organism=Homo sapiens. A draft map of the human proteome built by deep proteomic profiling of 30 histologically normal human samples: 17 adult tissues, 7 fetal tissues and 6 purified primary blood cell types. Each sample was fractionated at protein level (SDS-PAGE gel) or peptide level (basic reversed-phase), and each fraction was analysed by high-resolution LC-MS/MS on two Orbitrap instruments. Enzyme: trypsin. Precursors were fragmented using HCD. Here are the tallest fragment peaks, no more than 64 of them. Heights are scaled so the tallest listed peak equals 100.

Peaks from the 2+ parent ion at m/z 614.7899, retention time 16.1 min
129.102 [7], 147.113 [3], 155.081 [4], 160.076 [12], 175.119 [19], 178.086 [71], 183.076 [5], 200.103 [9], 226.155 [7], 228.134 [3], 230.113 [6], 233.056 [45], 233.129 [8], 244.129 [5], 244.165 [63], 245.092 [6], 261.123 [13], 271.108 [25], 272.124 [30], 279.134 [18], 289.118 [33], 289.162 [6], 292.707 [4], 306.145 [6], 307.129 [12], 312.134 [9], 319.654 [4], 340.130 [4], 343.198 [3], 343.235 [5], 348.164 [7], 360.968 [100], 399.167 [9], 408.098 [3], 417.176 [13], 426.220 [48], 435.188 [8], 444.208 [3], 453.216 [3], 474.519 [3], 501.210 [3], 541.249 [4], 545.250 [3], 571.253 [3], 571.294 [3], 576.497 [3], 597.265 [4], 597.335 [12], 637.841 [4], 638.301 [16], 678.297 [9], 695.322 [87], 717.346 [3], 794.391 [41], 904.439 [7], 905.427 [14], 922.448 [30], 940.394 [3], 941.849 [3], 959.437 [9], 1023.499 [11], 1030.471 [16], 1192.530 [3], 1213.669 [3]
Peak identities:
y1 +R	175.119
y2 +N	289.162
y3 +H	426.220
y4 +D	541.249
y5 +P	638.301
y5(2+)	319.654
y6 +G	695.322
y6(2+)	348.164
y7 +V	794.391
y8 +Q	922.448
y9 +T	1023.499
b2 +[+42.0106]-YT	307.129
b3 +Q	435.188
y6-17	678.297
y8-18	904.439
y8-17	905.427
y8-17(2+)	453.216
b2-18	289.118
b3-18	417.176
a1	178.086
a2	279.134
internal GP	155.081
internal QV	228.134
internal TQ	230.113
Ranked matches:
1) [+42.0106]-YTQVGPDHNR | near certain, 99%
Mods: acetylation on the N-terminus; Precursor mass error: +1.6 ppm; Intensity explained: 51%; Observed mass: 1227.565 Da; Residues the ladder does not order: none